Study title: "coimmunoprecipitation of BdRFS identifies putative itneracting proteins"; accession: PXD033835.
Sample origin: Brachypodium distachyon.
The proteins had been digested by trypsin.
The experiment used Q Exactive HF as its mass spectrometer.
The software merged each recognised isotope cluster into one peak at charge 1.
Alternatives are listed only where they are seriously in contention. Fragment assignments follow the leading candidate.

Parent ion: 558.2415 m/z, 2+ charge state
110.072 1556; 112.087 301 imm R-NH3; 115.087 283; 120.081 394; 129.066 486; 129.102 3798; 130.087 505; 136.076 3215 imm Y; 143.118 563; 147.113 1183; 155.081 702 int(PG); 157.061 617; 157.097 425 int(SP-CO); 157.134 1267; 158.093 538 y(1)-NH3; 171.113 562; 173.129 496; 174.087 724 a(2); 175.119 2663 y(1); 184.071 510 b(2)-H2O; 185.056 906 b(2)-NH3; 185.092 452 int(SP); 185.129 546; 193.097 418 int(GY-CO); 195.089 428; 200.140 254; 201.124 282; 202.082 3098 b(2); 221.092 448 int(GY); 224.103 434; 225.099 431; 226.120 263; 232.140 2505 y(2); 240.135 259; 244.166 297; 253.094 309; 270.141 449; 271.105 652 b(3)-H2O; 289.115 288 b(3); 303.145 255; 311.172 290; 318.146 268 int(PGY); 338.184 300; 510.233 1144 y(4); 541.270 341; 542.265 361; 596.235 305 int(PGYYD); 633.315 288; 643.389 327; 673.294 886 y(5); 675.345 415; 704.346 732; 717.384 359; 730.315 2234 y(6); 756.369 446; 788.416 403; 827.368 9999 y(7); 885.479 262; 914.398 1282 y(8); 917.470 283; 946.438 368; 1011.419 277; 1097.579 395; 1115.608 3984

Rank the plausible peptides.
1. NSSPGYYDGR - near certain

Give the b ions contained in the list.
b2 and b3.

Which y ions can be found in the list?
y1, y2, y4, y5, y6, y7 and y8.

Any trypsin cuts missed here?
Zero missed sites.